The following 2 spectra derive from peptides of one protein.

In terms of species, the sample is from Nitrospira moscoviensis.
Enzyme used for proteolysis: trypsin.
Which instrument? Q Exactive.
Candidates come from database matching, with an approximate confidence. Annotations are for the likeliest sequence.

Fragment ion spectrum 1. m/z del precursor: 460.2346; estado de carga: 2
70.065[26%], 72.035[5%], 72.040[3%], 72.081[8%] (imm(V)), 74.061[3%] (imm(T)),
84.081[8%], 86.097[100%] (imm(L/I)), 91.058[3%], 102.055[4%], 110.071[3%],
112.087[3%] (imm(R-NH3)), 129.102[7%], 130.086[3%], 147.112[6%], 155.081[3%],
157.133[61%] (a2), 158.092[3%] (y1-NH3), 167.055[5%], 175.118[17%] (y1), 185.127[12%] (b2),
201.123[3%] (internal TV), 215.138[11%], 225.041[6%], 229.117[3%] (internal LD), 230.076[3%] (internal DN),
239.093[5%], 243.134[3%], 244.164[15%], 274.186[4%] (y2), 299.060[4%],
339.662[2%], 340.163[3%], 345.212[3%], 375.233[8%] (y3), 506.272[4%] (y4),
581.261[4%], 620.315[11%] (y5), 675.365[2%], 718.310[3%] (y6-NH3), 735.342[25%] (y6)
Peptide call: ALDNMTVR (0.99)

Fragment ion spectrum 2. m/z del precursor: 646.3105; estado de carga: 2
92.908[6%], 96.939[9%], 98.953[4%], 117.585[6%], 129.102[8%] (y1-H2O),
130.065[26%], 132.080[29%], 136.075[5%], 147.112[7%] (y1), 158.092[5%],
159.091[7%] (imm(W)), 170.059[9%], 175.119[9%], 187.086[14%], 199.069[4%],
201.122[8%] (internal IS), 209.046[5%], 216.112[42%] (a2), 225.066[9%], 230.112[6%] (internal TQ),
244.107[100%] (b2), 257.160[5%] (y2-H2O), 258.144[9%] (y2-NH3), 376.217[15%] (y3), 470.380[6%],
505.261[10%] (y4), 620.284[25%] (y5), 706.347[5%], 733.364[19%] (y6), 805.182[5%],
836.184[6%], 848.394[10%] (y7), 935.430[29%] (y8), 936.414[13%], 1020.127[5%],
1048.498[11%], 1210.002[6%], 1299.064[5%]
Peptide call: GWISDIN[Deamidated]ETQK (0.99)

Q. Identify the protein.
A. Peroxiredoxin (bcp3, A0A0K2GCR5).

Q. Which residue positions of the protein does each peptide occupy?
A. GWISDINETQK (79-89), ALDNMTVR (115-122).

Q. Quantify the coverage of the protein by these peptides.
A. Sequence coverage: 19/211 residues, 9%.